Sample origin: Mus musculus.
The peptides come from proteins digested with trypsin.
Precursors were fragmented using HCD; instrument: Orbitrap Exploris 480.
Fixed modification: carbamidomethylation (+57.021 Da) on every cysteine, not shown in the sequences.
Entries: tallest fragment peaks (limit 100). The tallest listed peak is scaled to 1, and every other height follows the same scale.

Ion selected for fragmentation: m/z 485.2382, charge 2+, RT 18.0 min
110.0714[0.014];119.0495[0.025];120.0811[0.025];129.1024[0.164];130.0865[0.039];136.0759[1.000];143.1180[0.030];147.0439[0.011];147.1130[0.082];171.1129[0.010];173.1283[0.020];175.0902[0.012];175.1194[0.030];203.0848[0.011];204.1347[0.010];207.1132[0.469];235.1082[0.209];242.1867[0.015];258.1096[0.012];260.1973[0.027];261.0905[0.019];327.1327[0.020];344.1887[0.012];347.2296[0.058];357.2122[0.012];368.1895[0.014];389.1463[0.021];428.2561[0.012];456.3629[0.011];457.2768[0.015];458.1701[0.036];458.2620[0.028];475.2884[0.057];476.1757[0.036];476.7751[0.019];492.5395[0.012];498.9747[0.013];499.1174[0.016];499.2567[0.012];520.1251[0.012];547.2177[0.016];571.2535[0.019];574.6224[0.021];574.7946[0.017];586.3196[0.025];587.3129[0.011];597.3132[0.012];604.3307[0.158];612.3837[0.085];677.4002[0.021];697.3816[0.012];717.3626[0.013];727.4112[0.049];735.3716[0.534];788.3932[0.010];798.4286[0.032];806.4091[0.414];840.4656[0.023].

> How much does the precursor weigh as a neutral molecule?
968.462 Da, which is the difference m/z − 1.00728 multiplied by 2.

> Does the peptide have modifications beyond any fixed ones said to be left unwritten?
Negative.

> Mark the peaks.
136.0759: immonium Y, 735.3716: y6, 207.1132: a2, 806.4091: y7, 235.1082: b2, 129.1024: y1-H2O, 604.3307: y5, 147.1130: y1, 347.2296: y3, 475.2884: y4, 130.0865: y1-NH3, 458.2620: y4-NH3, 260.1973: y2, 586.3196: y5-H2O, 389.1463: internal-MEQ, 261.0905: internal-ME, 242.1867: y2-H2O, 457.2768: y4-H2O, 368.1895: y6²⁺, 717.3626: y6-H2O, 258.1096: internal-EQ, 175.0902: internal-AM-CO, 203.0848: internal-AM, 788.3932: y7-H2O

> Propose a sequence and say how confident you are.
YAMEQSIK
Reliability: high, 99%
Other candidates: n/a

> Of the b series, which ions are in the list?
b2.

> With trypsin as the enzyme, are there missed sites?
None.